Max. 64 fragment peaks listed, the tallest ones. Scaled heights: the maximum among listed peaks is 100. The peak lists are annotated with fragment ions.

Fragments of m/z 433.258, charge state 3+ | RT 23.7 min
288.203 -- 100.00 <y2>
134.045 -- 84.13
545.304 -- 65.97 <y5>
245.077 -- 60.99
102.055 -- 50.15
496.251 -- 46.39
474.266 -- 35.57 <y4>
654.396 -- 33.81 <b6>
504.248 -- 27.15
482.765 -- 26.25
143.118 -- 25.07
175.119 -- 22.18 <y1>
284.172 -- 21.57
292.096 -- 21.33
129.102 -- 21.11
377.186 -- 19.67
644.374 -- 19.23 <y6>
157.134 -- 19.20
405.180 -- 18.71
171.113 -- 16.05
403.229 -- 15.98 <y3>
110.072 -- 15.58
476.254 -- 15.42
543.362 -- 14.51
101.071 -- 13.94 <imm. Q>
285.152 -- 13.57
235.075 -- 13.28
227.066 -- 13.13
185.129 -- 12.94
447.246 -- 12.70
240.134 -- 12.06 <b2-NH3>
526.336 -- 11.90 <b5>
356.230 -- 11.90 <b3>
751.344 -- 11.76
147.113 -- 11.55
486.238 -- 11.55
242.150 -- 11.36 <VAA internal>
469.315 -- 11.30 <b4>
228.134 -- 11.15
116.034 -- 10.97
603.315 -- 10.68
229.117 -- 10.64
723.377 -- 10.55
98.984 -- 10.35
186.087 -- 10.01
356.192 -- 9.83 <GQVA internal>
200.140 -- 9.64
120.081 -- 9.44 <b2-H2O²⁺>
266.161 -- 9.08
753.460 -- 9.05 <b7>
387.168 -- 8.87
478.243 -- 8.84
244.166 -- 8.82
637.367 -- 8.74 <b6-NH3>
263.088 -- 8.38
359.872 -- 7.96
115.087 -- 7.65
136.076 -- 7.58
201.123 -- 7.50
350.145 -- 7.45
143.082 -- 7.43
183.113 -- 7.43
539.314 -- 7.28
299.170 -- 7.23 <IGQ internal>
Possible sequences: {"KQVIGQVAADLR": "firm, 99%"}
Bond coverage: 9 of 11 | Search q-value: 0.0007 | Peptide ends: one end was not made by the enzyme | Order not shown by the fragments: K1-V3

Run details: Recorded for this sample: method: data-dependent acquisition. The proteins had been digested by trypsin. The peptide ions were fragmented by HCD.